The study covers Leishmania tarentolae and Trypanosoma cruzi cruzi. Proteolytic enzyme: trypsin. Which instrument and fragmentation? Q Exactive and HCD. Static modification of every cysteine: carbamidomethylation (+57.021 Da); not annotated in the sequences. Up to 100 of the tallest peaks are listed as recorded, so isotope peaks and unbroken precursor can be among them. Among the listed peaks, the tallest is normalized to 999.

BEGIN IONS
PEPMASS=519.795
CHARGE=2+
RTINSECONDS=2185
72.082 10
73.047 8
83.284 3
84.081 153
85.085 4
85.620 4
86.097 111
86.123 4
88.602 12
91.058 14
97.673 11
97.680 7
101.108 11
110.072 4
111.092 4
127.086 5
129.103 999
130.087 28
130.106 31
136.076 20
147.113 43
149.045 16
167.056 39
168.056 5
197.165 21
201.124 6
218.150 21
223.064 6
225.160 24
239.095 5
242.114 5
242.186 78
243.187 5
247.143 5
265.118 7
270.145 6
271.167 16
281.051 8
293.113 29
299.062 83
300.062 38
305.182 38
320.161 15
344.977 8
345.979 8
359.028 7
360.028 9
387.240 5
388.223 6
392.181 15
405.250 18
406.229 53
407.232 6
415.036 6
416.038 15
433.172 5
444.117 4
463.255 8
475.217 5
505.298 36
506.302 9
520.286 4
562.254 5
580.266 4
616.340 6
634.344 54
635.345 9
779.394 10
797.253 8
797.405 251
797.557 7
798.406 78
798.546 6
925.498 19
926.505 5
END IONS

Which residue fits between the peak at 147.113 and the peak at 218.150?
Gap: 71.037 | Match: alanine (A) | Residue mass: 71.037

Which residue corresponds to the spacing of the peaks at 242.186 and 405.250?
The difference is 163.064, which corresponds to tyrosine (Y), residue mass 163.063.

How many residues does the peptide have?
9 residues long.

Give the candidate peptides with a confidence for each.
1. LKYEVTSAK (0.99)

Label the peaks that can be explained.
72.08 Imm-V; 84.08 Imm-K-NH3; 85.09 Imm-K-NH3 isotope; 86.10 Imm-L/I; 101.11 Imm-K; 129.10 y1-H2O+; 130.09 y1-NH3+; 130.11 y1-H2O+ isotope; 136.08 Imm-Y; 147.11 y1+; 201.12 y2-NH3+; 218.15 y2+; 225.16 b2-NH3+; 242.19 b2+; 243.19 b2+ isotope; 305.18 y3+; 387.24 b3-H2O+; 388.22 b3-NH3+; 392.18 int YEV; 405.25 b3+; 406.23 y4+; 407.23 y4+ isotope; 463.26 y8++; 505.30 y5+; 506.30 y5+ isotope; 616.34 b5-NH3+; 634.34 y6+; 635.35 y6+ isotope; 779.39 y7-H2O+; 797.41 y7+; 798.41 y7+ isotope; 925.50 y8+; 926.51 y8+ isotope

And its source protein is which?
Uncharacterized protein (LtaPh_2005800, A0A640KL05, Leishmania tarentolae), residues 111 to 119.